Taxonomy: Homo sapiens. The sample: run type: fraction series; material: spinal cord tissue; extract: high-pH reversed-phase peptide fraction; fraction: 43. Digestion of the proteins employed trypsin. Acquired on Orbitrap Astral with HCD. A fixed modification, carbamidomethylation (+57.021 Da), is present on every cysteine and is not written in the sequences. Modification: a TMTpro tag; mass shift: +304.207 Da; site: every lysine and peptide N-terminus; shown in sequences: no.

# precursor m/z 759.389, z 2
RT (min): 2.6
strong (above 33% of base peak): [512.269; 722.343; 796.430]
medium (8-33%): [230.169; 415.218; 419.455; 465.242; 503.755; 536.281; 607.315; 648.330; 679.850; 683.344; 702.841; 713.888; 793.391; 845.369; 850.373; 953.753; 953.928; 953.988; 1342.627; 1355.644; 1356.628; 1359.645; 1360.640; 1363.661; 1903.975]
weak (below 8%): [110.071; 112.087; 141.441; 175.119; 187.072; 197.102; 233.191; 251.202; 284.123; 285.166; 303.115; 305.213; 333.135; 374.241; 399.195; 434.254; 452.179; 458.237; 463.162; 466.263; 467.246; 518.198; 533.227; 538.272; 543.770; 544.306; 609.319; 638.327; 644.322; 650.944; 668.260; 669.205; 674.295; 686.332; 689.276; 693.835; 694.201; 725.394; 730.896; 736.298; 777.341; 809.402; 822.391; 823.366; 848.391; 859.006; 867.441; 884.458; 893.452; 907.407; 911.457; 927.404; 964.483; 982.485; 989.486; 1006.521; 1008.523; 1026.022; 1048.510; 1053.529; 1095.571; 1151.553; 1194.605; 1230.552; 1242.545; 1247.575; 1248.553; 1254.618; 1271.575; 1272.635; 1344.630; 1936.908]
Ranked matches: {"CAADAGRPPGEL": 0.99}
Formula: C57[13C]7H105N17[15N]2O21S | Share of listed intensity explained: 40% | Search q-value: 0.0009 | From protein: Inactive C-alpha-formylglycine-generating enzyme 2 (SUMF2, Q8NBJ7) | Position in protein: 290-301 | Taxon: Homo sapiens | Neutral mass: 1516.763 Da | Order not shown by the fragments: G6-R7, P9-E11
Identified fragments:
- 112.087: R-NH3 immonium
- 284.123: PGE internal
- 285.166: AGR internal
- 305.213: whole tag
- 415.218: y4
- 465.242: b1
- 503.755: b7^2+
- 512.269: y5
- 536.281: b2
- 543.770: b8-NH3^2+
- 607.315: b3
- 693.835: b11^2+
- 722.343: b4
- 725.394: y7
- 793.391: b5
- 796.430: y8
- 893.452: y9-H2O
- 911.457: y9
- 964.483: y10-H2O
- 982.485: y10
- 989.486: b7-NH3
- 1053.529: y11